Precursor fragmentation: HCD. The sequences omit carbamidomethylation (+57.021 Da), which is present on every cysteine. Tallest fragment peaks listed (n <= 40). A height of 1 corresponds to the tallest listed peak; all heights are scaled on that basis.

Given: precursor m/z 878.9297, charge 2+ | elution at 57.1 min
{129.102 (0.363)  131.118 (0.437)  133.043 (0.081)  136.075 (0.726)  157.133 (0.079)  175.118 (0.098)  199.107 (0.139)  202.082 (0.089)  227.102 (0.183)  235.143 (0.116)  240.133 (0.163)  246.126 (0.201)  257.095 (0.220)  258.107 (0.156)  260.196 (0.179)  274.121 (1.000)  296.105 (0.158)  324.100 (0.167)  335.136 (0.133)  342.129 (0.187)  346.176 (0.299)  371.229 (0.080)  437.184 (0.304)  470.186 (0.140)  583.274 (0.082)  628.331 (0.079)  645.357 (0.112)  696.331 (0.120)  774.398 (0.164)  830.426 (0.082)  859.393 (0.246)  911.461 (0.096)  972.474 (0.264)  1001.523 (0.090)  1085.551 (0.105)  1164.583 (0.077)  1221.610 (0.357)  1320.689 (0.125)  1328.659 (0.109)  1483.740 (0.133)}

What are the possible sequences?
LCYVGYNIEQEQKL (confident)

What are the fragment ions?
immonium C(cam) at 133.043, immonium Y at 136.075, a2 at 246.126, int EQ at 258.107, y2 at 260.196, b2 at 274.121, int CY-CO at 296.105, int CY at 324.100, int GYN at 335.136, y3-NH3 at 371.229, b3 at 437.184, y5-NH3 at 628.331, y5 at 645.357, y6 at 774.398, y8 at 1001.523, y9 at 1164.583, y10 at 1221.610, y12 at 1483.740